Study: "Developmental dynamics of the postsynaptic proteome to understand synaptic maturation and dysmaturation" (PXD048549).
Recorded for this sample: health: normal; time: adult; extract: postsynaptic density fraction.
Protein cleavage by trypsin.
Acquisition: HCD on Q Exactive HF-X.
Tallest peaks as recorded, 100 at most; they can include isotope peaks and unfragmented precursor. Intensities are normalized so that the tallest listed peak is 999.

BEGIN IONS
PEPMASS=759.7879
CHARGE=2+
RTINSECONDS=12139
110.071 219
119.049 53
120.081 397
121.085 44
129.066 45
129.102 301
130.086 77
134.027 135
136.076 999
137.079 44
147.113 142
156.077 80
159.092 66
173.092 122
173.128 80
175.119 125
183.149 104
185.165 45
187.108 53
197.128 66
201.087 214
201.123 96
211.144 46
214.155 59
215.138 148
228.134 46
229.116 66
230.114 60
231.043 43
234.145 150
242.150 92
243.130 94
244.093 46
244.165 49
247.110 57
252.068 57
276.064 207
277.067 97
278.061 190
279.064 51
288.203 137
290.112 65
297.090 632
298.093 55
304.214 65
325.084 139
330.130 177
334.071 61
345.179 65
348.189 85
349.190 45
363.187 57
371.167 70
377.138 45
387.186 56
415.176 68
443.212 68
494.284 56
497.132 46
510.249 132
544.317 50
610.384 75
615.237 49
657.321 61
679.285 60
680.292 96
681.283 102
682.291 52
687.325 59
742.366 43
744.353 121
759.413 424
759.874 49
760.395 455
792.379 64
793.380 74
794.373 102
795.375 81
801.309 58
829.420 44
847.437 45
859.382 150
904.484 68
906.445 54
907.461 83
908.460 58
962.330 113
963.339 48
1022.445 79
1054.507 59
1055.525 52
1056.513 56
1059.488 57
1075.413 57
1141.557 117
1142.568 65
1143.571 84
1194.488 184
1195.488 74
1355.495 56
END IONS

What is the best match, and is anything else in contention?
YC[+58.0055]GDYDSFFESK
Conf.: confident, 99%

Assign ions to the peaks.
120.081 F immonium, 121.085 F immonium M+1, 129.102 y(1)-H2O, 130.086 y(1)-NH3, 136.076 Y immonium, 137.079 Y immonium M+1, 147.113 y(1), 234.145 y(2), 297.090 a(2), 298.093 a(2) M+1, 325.084 b(2), 334.071 internal C[+58.0055]GD, 345.179 y(3)-H2O, 363.187 y(3), 497.132 b(4), 510.249 y(4), 657.321 y(5), 744.353 y(6), 859.382 y(7), 1022.445 y(8), 1194.488 y(10), 1195.488 y(10) M+1, 1355.495 y(11)